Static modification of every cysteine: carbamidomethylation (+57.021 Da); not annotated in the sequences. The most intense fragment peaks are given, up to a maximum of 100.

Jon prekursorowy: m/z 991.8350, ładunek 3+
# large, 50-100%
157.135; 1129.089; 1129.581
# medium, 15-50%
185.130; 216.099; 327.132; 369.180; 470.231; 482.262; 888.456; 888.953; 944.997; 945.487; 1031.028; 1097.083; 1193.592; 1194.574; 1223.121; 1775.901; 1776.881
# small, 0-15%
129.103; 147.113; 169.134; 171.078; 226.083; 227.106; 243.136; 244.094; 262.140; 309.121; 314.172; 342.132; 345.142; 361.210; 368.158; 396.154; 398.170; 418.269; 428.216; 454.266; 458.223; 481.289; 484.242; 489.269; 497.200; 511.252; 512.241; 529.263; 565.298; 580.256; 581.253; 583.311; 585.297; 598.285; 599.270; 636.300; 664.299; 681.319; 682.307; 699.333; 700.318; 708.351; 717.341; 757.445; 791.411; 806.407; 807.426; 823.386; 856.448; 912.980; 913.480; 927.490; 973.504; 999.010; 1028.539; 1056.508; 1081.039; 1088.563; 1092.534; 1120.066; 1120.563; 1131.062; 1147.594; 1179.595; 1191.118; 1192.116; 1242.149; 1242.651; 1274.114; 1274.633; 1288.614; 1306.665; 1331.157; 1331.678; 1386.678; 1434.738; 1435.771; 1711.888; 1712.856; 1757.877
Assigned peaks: y1 at 147.113 | y2 at 262.140 | y3 at 361.210 | y4 at 489.269 | y5 at 636.300 | y7 at 806.407 | y10 at 1092.534 | y11 at 1193.592 | y12 at 1306.665 | y13 at 1434.738 | y16 at 1775.901 | y16++ at 888.456 | y17++ at 944.997 | y19++ at 1031.028 | y21++ at 1129.089 | y22++ at 1179.595 | y23++ at 1223.121 | b2 at 185.130 | b3 at 314.172 | b4 at 428.216 | b5 at 529.263 | b7 at 717.341 | b9 at 913.480 | y1-H2O at 129.103 | y9-CH4SO at 927.490 | y10-CH4SO at 1028.539 | y16-CH4SO at 1711.888 | y16-H2O at 1757.877 | y16-CH4SO++ at 856.448 | y21-CH4SO++ at 1097.083 | y21-H2O++ at 1120.066 | y21-NH3++ at 1120.563 | y23-CH4SO++ at 1191.118 | y26-NH3++ at 1386.678 | b5-H2O at 511.252 | b5-NH3 at 512.241 | b6-H2O at 598.285 | b6-NH3 at 599.270 | b7-H2O at 699.333 | b7-NH3 at 700.318 | a2 at 157.135 | internal-NT at 216.099 | internal-EN-H2O at 226.083 | internal-PE at 227.106 | internal-LE at 243.136 | internal-EN at 244.094 | internal-ENT-H2O at 327.132 | internal-PED at 342.132 | internal-ENT at 345.142 | internal-PVGD at 369.180 | internal-LENT at 458.223 | internal-PVGDL at 482.262 | internal-PEDKL at 583.311 | y16++ isotope at 888.953 | y21++ isotope at 1129.581
Ranked matches: {"ALENTSTPVGDLPEDKLTTGQGLM[+15.9949]QVDK": "firm"}
Chemical formula: C125H209N33O48S
Calculated monoisotopic mass: 2972.4648 Da
Error: +6.2 ppm
Backbone bonds with an ion: 19 of 27
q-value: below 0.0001

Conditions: Material from Arabidopsis thaliana was analysed. Sample conditions: strain: Col-0; genotype: wild type; material: seedlings (cotyledons); treatment: lincomycin; time: 6 days after sowing; extract: soluble protein fraction. Proteins were subjected to digestion with trypsin. Mass spectrometer: Q Exactive.